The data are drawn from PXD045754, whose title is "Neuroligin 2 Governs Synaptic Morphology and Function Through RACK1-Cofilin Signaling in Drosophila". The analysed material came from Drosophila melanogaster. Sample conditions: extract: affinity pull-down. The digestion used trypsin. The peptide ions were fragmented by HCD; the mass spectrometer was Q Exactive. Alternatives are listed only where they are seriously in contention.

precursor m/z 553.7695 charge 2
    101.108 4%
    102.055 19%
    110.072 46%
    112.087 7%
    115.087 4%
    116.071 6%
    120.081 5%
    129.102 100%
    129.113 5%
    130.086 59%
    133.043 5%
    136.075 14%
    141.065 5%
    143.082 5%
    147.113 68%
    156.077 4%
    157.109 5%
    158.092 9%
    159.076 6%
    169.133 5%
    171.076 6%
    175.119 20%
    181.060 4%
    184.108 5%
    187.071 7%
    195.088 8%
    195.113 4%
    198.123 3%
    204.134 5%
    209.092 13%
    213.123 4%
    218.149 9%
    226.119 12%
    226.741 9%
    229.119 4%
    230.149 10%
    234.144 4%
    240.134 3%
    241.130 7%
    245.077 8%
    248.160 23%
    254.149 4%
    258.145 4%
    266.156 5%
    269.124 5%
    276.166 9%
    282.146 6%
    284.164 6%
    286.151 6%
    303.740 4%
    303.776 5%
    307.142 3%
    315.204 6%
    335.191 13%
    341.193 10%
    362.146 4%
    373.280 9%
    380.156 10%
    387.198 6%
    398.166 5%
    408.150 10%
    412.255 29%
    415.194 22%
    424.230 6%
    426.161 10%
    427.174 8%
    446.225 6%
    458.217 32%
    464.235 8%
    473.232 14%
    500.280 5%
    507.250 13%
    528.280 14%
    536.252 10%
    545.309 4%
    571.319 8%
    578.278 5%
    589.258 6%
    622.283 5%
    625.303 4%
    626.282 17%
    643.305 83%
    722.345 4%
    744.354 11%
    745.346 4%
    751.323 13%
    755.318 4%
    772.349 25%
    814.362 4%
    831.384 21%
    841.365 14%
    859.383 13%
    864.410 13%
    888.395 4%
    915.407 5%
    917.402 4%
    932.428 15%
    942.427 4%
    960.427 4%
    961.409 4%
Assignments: 147.113 (y1+ +K) | 248.160 (y2+ +T) | 335.191 (y3+ +S) | 464.235 (y4+ +E) | 286.151 (b2+ +RE) | 415.194 (b3+ +E) | 528.280 (b4+ +I) | 643.305 (b5+ +D) | 772.349 (b6+ +E) | 859.383 (b7+ +S) | 960.427 (b8+ +T) | 129.102 (y1-H2O+) | 130.086 (y1-NH3+) | 230.149 (y2-H2O+) | 446.225 (y4-H2O+) | 932.428 (y8-H2O+) | 269.124 (b2-NH3+) | 398.166 (b3-NH3+) | 626.282 (b5-NH3+) | 755.318 (b6-NH3+) | 841.365 (b7-H2O+) | 129.113 (a1+) | 387.198 (a3+) | 500.280 (a4+) | 744.354 (a6+) | 831.384 (a7+) | 101.108 (imm. K) | 102.055 (imm. E) | 112.087 (imm. R-NH3)
Suggested sequence: REEIDESTK (firm, 99%)
Formula: C44H75N13O20; Monoisotopic mass: 1105.5251 Da; Backbone bonds with an ion: 7 of 8; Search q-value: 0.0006; Protein: Titin (sls, Q9I7U4); Residues: 1547-1555; Observed mass: 1105.524 Da